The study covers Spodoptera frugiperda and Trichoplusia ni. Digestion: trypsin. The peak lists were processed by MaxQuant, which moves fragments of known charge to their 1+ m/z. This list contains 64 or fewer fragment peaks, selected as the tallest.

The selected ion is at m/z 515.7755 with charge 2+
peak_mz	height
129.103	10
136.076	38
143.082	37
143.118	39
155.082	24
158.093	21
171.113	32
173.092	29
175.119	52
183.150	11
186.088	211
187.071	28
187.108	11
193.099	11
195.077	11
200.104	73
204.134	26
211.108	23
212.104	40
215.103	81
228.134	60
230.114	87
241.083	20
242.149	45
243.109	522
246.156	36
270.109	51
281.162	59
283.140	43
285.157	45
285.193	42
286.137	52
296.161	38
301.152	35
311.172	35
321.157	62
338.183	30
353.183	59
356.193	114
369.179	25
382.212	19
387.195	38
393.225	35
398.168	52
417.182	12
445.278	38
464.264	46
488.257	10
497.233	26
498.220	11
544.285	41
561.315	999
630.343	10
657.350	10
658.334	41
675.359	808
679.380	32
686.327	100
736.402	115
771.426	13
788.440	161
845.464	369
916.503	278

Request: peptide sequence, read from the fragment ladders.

Taking the precursor at m/z 515.7755 with its charge of 2+, we get a neutral mass of 1029.536 Da.

y ions in order from the C-terminus, measured from water plus a proton (19.018):
y1 175.119: +156.101 = R
y2 246.156: +71.037 = A
y3 393.225: +147.069 = F
y4 464.264: +71.039 = A
y5 561.315: +97.051 = P
y6 675.359: +114.044 = N
y7 788.440: +113.081 = L/I
y8 845.464: +57.024 = G
y9 916.503: +71.039 = A
How far from the last y ion to MH+? 114.04 = perhaps N, or G + G

b series, reading in from the N-terminus, initial value a proton (1.007):
b2 186.088: +185.081 = a mass that would fit A + N, or G + Q
b3 243.109: +57.021 = G
b4 356.193: +113.084 = L/I

Partial sequence: [gap 114.04]AGLNPAFAR. Leu and Ile weigh the same, so both are written L.

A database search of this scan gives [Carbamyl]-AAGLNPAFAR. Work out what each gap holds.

- [Carbamyl]-A: calculated 114.043, observed 114.04
The whole peptide comes to 1029.536 Da, against 1029.536 measured.

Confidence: 0.90
Identified fragments: internal GL-CO 143.118, a2 158.093, internal GL 171.113, y1 175.119, b2 186.088, internal NP 212.104, internal LN 228.134, internal AGL 242.149, b3 243.109, y2 246.156, y5 2+ 281.162, internal NPA 283.140, internal GLN 285.157, y6 2+ 338.183, b4 356.193, internal GLNP 382.212, y3 393.225, y4 464.264, y5-NH3 544.285, y5 561.315, y6-NH3 658.334, y6 675.359, y7 788.440, y8 845.464, y9 916.503